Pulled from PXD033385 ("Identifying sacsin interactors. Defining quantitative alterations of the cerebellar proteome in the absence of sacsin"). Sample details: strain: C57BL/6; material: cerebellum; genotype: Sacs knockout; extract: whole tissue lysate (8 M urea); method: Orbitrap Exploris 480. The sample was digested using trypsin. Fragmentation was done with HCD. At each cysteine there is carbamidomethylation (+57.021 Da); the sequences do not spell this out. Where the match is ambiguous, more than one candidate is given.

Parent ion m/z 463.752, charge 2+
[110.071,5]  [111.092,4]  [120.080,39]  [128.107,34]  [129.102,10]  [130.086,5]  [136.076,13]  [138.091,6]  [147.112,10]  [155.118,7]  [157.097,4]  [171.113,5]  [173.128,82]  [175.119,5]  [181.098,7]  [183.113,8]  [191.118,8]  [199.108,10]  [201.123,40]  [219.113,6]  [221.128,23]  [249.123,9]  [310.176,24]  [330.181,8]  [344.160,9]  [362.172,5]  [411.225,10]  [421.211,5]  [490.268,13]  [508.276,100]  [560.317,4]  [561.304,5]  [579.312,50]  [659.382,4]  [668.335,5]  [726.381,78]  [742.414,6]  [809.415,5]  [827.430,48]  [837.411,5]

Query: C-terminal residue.
Lysine, i.e. K.

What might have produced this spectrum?
VTFAPTYK, almost certain, 99%

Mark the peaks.
ion	m/z
y(4)	508.276
a(2)	173.128
y(6)	726.381
y(5)	579.312
y(7)	827.430
b(2)	201.123
F immonium	120.080
y(2)	310.176
int. TF-CO	221.128
y(4)-H2O	490.268
Y immonium	136.076
y(1)	147.112
y(1)-H2O	129.102
int. PT	199.108
y(3)	411.225
int. PTY-H2O	344.160
int. TF	249.123
int. FA-CO	191.118
b(3)-H2O	330.181
b(2)-H2O	183.113
int. PT-H2O	181.098
int. FA	219.113
int. PTY	362.172
y(7)-H2O	809.415
y(5)-H2O	561.304
y(1)-NH3	130.086
int. PT-CO	171.113

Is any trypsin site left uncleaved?
There are none.